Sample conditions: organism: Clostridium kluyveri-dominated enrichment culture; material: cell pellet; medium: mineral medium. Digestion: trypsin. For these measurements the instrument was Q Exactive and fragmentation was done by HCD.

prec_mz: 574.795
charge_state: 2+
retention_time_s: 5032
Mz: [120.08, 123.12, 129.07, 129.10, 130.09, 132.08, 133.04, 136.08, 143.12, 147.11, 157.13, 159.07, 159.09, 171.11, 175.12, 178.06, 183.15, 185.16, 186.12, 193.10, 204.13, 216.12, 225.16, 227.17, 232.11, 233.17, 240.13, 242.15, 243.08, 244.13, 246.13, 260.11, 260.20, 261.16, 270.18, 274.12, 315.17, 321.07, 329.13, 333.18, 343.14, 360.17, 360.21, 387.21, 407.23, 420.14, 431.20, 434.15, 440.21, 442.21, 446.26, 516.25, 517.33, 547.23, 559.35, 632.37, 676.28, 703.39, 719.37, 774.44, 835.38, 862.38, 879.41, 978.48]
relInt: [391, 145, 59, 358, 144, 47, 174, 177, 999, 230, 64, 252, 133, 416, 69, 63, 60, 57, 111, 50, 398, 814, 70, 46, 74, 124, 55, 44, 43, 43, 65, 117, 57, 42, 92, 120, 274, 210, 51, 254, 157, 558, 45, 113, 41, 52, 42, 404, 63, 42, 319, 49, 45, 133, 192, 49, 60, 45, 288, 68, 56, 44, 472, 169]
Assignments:
y1 +K	147.11
y2 +G	204.13
y3 +E	333.18
y4 +L	446.26
y5 +L	559.35
y6 +C[Carbamidomethyl]	719.37
y7 +C[Carbamidomethyl]	879.41
y7++	440.21
y8 +V	978.48
b2 +GL	171.11
b3 +V	270.18
y1-H2O	129.10
y1-NH3	130.09
y2-H2O	186.12
y3-H2O	315.17
y7-NH3	862.38
y7-H2O++	431.20
a2	143.12
LL internal	227.17
VC[Carbamidomethyl]-CO internal	232.11
C[Carbamidomethyl]L-CO internal	246.13
VC[Carbamidomethyl] internal	260.11
C[Carbamidomethyl]L internal	274.12
C[Carbamidomethyl]C[Carbamidomethyl] internal	321.07
C[Carbamidomethyl]LL internal	387.21
VC[Carbamidomethyl]C[Carbamidomethyl] internal	420.14
C[Carbamidomethyl]C[Carbamidomethyl]L internal	434.15
C[Carbamidomethyl]LLE internal	516.25
C[Carbamidomethyl]C[Carbamidomethyl]LL internal	547.23
imm C(cam)	133.04
Rank 1: GLVC[Carbamidomethyl]C[Carbamidomethyl]LLEGK (prob. 99%)
PTMs: carbamidomethylation on C4 and carbamidomethylation on C5 | Molecular formula: C48H85N13O15S2 | Calculated monoisotopic mass: 1147.5730 Da | Cleavages seen: 8 of 9 | Order not fixed by the main ion series: G1-L2